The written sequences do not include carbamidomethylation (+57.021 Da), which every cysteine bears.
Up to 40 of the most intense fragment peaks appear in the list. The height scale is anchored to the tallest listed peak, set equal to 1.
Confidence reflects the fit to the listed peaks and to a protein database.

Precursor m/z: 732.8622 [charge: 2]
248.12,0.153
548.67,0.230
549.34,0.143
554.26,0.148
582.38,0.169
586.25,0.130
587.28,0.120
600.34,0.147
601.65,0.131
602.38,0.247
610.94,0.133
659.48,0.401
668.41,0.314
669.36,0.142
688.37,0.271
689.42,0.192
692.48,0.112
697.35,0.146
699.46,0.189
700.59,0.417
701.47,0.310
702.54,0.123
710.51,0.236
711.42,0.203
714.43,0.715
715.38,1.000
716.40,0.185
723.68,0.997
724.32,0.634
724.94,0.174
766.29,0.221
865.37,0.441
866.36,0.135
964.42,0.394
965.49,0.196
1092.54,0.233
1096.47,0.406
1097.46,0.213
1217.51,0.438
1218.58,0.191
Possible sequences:
- FPQKVVCENDTK	confident, 99%
Modifications: only the fixed ones
Monoisotopic mass: 1463.7079 Da
Precursor mass error: +1.4 ppm
Share of listed intensity explained: 39%
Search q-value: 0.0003
Identified fragments:
248.12 y2
766.29 y6
865.37 y7
964.42 y8
1092.54 y9
610.94 y10++
659.48 y11++
600.34 b5
699.46 b6
1217.51 b10
582.38 b5-H2O
723.68 prec-H2O++
866.36 y7 13C
965.49 y8 13C
1218.58 b10 13C

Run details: Conditions of this sample: run type: standard; material: synthetic tryptic peptide pool. MS instrument: Orbitrap Fusion ETD | fragmentation: CID. Fragment masses are of low resolution, good to about 0.5 m/z. These are synthetic peptides, not a digest.